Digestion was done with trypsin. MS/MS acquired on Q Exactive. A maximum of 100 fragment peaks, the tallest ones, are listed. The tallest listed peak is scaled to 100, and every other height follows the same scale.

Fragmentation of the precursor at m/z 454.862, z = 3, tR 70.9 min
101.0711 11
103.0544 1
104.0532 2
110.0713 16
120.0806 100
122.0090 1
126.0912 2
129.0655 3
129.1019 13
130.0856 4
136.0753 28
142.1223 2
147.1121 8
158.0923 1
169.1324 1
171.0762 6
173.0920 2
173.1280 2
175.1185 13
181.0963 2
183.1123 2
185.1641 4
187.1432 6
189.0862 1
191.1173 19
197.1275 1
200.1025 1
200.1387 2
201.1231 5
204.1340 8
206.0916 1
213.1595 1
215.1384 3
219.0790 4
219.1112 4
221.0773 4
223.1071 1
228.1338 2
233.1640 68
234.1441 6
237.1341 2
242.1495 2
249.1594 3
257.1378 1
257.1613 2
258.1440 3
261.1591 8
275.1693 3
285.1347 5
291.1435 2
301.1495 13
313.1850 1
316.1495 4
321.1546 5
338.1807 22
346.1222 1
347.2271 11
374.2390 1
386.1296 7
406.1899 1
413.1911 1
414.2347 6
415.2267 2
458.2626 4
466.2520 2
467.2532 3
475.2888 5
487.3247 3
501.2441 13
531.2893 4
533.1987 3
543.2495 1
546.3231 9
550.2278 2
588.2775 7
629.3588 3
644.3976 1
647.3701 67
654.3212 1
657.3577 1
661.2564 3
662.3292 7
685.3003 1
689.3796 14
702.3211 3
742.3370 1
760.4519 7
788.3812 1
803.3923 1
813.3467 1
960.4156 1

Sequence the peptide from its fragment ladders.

With m/z 454.862 and charge 3+, the precursor has a neutral mass of 1361.564 Da.

Stepping through the y ions from the C-terminus, beginning from water plus a proton (19.018):
y1 175.1185: +156.1007 = R
y2 338.1807: +163.0622 = Y
y3 501.2441: +163.0634 = Y
y4 588.2775: +87.0334 = S
y5 702.3211: +114.0436 = N
The last y ion falls 660.25 short of MH+, which corresponds to a stretch of undetermined residues

b series, N-terminal end first, starting from the mass of a proton (1.007):
b? 386.1296: +385.1223 = a stretch of undetermined residues
b? 533.1987: +147.0691 = F
b? 661.2564: +128.0577 = Q

From these steps alone: <385.1223>FQNSYYR.

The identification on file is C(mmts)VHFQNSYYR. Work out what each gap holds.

The gap of 385.1223 is C(mmts)VH, calculated 385.124.
Total: 1361.565 Da calculated, 1361.564 Da from the precursor.

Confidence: high, 99%
Explained peaks: 175.1185 is y1, 338.1807 is y2, 501.2441 is y3, 588.2775 is y4, 702.3211 is y5, 386.1296 is b3, 533.1987 is b4, 661.2564 is b5, 158.0923 is y1-NH3, 321.1546 is y2-NH3, 813.3467 is y6-NH3, 960.4156 is y7-NH3, 122.0090 is a1, 221.0773 is a2, 413.1911 is internal-HFQ, 101.0711 is Imm-Q, 110.0713 is Imm-H, 120.0806 is Imm-F, 136.0753 is Imm-Y